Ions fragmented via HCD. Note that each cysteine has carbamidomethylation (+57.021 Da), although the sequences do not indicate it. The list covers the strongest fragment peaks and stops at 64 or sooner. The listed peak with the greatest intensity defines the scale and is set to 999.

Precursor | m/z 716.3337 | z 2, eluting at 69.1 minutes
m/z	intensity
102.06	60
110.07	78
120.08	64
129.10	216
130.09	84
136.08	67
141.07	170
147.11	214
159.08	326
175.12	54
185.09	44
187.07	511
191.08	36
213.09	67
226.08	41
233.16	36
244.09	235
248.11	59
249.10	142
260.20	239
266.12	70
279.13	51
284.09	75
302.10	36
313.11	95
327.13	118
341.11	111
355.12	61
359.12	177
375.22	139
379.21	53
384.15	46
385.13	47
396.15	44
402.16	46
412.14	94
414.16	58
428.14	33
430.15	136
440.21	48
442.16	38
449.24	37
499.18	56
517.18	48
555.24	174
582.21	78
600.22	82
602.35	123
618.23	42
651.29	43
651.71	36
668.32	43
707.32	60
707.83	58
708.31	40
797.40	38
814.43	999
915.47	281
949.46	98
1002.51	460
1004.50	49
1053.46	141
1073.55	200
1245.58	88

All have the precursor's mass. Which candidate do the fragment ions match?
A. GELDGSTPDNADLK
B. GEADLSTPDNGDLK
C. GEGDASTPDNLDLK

Option C. Matched b and y ion counts: 5 for A, 5 for B and 15 for C.

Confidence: 0.99
Peak assignments: 102.06 Imm-E, 129.10 y1-H2O, 130.09 y1-NH3, 147.11 y1, 159.08 a2, 185.09 PD-CO internal, 187.07 b2, 213.09 PD internal, 226.08 b3-H2O, 244.09 b3, 260.20 y2, 284.09 EGD-H2O internal, 302.10 EGD internal, 327.13 PDN internal, 341.11 b4-H2O, 359.12 b4, 375.22 y3, 402.16 a5, 412.14 b5-H2O, 430.15 b5, 440.21 PDNL internal, 449.24 y8-H2O^2, 499.18 b6-H2O, 517.18 b6, 555.24 PDNLD internal, 600.22 b7-H2O, 602.35 y5, 618.23 b7, 668.32 PDNLDL internal, 707.32 p-H2O^2, 797.40 y7-NH3, 814.43 y7, 915.47 y8, 1002.51 y9, 1073.55 y10, 1245.58 y12